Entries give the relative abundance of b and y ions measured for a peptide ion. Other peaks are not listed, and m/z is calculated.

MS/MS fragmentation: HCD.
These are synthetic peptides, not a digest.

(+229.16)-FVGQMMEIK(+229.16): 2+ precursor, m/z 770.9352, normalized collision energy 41
• (376.276) 0.610 (y1)
• (377.239) 1.000 (b1)
• (476.307) 0.340 (b2)
• (489.360) 0.370 (y2)
• (533.328) 0.260 (b3)
• (618.402) 0.170 (y3)
• (661.387) 0.540 (b4)
• (749.443) 0.170 (y4)
• (792.428) 0.310 (b5)
• (880.483) 0.110 (y5)
• (923.468) 0.150 (b6)
• (1008.542) 0.040 (y6)
• (1052.511) 0.210 (b7)
• (1065.563) 0.120 (y7)
• (1164.632) 0.060 (y8)

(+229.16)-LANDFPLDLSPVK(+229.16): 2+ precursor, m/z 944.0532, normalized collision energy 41
• (343.254) 0.370 (b1)
• (376.276) 0.490 (y1)
• (414.291) 0.210 (b2)
• (475.344) 0.050 (y2)
• (528.334) 0.150 (b3)
• (572.397) 0.560 (y3)
• (643.361) 1.000 (b4)
• (659.429) 0.210 (y4)
• (772.513) 0.120 (y5)
• (790.430) 0.220 (b5)
• (1000.567) 0.030 (b7)
• (1097.677) 0.060 (y8)
• (1115.593) 0.150 (b8)
• (1228.677) 0.020 (b9)
• (1244.745) 0.020 (y9)
• (1315.710) 0.010 (b10)

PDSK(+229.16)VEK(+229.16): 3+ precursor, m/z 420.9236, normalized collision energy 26
• (213.087) 0.186 (b2)
• (300.119) 0.093 (b3)
• (329.192) 0.721 (b4^2)
• (376.276) 0.465 (y1)
• (378.726) 0.302 (b5^2)
• (443.248) 0.186 (b6^2)
• (481.326) 0.209 (y4^2)
• (505.318) 0.512 (y2)
• (524.842) 0.860 (y5^2)
• (582.355) 1.000 (y6^2)
• (604.387) 0.233 (y3)

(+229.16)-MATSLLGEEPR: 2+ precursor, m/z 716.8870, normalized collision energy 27
• (175.119) 0.080 (y1)
• (272.172) 1.000 (y2)
• (361.211) 0.170 (b1)
• (401.214) 0.130 (y3)
• (432.248) 0.100 (b2)
• (533.295) 0.060 (b3)
• (587.278) 0.050 (y5)
• (620.328) 0.060 (b4)
• (700.362) 0.040 (y6)
• (733.412) 0.110 (b5)
• (813.446) 0.010 (y7)
• (846.496) 0.080 (b6)
• (900.479) 0.030 (y8)
• (903.517) 0.030 (b7)
• (1001.526) 0.040 (y9)
• (1032.560) 0.090 (b8)
• (1072.563) 0.070 (y10)
• (1161.602) 0.200 (b9)

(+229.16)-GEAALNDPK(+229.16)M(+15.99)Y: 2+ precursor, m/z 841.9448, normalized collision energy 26
• (287.192) 0.020 (b1)
• (416.234) 0.060 (b2)
• (487.271) 0.050 (b3)
• (558.308) 0.060 (b4)
• (671.393) 0.070 (b5)
• (677.890) 0.060 (b9^2)
• (751.408) 0.090 (b10^2)
• (783.427) 0.600 (y4)
• (785.435) 0.070 (b6)
• (898.454) 0.030 (y5)
• (900.462) 1.000 (b7)
• (1012.497) 0.040 (y6)
• (1125.581) 0.030 (y7)
• (1196.618) 0.020 (y8)
• (1267.655) 0.030 (y9)

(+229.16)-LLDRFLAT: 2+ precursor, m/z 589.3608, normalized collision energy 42
• (120.066) 0.200 (y1)
• (191.103) 0.133 (y2)
• (304.182) 0.033 (y5^2)
• (343.254) 0.500 (b1)
• (364.237) 0.767 (b4^2)
• (437.771) 0.217 (b5^2)
• (456.338) 0.600 (b2)
• (494.313) 0.283 (b6^2)
• (529.832) 0.167 (b7^2)
• (571.365) 1.000 (b3)
• (607.356) 0.717 (y5)
• (722.383) 0.117 (y6)
• (727.466) 0.033 (b4)
• (835.467) 0.283 (y7)
• (874.535) 0.100 (b5)
• (987.619) 0.067 (b6)

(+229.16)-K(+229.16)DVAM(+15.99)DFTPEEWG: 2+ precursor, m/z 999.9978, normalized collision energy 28
• (262.119) 0.070 (y2)
• (391.161) 0.050 (y3)
• (520.204) 0.020 (y4)
• (567.815) 0.350 (b6^2)
• (587.428) 0.060 (b1)
• (617.257) 0.680 (y5)
• (641.349) 0.200 (b7^2)
• (691.873) 0.690 (b8^2)
• (702.455) 0.140 (b2)
• (718.304) 0.070 (y6)
• (740.400) 0.020 (b9^2)
• (801.523) 0.050 (b3)
• (804.921) 0.350 (b10^2)
• (865.373) 0.020 (y7)
• (869.442) 1.000 (b11^2)
• (872.561) 0.070 (b4)
• (962.482) 0.260 (b12^2)
• (1019.596) 0.040 (b5)
• (1134.623) 0.130 (b6)
• (1281.691) 0.110 (b7)
• (1382.739) 0.310 (b8)
• (1608.834) 0.010 (b10)

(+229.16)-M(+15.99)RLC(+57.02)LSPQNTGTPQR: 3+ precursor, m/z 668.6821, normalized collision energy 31
• (175.119) 0.670 (y1)
• (267.157) 0.070 (b2^2)
• (323.699) 0.040 (b3^2)
• (377.206) 0.030 (b1)
• (400.230) 0.260 (y3)
• (403.714) 0.060 (b4^2)
• (460.256) 0.100 (b5^2)
• (499.754) 0.700 (y9^2)
• (501.278) 0.090 (y4)
• (503.772) 0.370 (b6^2)
• (543.270) 0.100 (y10^2)
• (552.299) 0.030 (b7^2)
• (558.299) 0.450 (y5)
• (616.328) 0.310 (b8^2)
• (659.347) 0.570 (y6)
• (673.350) 0.200 (b9^2)
• (723.873) 0.090 (b10^2)
• (752.384) 0.170 (b11^2)
• (773.390) 0.720 (y7)
• (802.908) 0.440 (b12^2)
• (806.421) 0.080 (b4)
• (814.420) 0.250 (y14^2)
• (901.449) 0.270 (y8)
• (915.464) 0.220 (b14^2)
• (998.501) 1.000 (y9)
• (1006.538) 0.170 (b6)
• (1085.533) 0.290 (y10)
• (1198.617) 0.070 (y11)
• (1358.648) 0.060 (y12)
• (1471.732) 0.050 (y13)

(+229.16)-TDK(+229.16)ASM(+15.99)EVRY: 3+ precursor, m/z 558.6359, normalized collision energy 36
• (182.081) 0.096 (y1)
• (331.218) 0.077 (b1)
• (338.182) 0.038 (y2)
• (402.255) 0.135 (b3^2)
• (437.251) 1.000 (y3)
• (437.774) 0.212 (b4^2)
• (481.290) 0.327 (b5^2)
• (554.807) 0.173 (b6^2)
• (566.293) 0.096 (y4)
• (614.831) 0.096 (y8^2)
• (619.329) 0.461 (b7^2)
• (668.863) 0.115 (b8^2)
• (672.345) 0.019 (y9^2)

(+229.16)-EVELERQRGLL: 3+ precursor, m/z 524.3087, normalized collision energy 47
• (132.102) 0.220 (y1)
• (245.186) 0.020 (y2)
• (359.213) 0.810 (b1)
• (371.738) 0.090 (y6^2)
• (436.259) 0.150 (y7^2)
• (458.281) 0.740 (b2)
• (492.801) 0.100 (y8^2)
• (493.279) 0.130 (b6^2)
• (557.322) 0.090 (y9^2)
• (586.367) 0.110 (y5)
• (587.324) 1.000 (b3)
• (606.857) 0.070 (y10^2)
• (700.408) 0.190 (b4)
• (829.450) 0.120 (b5)
• (985.552) 0.020 (b6)

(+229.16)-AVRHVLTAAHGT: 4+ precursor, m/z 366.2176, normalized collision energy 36
• (120.066) 0.050 (y1)
• (177.087) 0.020 (y2)
• (231.817) 0.090 (b4^3)
• (278.692) 0.490 (b3^2)
• (301.207) 0.070 (b1)
• (314.146) 0.310 (y3)
• (347.222) 1.000 (b4^2)
• (385.183) 0.110 (y4)
• (396.756) 0.490 (b5^2)
• (400.276) 0.090 (b2)
• (453.298) 0.100 (b6^2)
• (456.220) 0.120 (y5)
• (503.822) 0.060 (b7^2)
• (539.340) 0.150 (b8^2)
• (556.377) 0.360 (b3)
• (557.268) 0.100 (y6)
• (693.436) 0.050 (b4)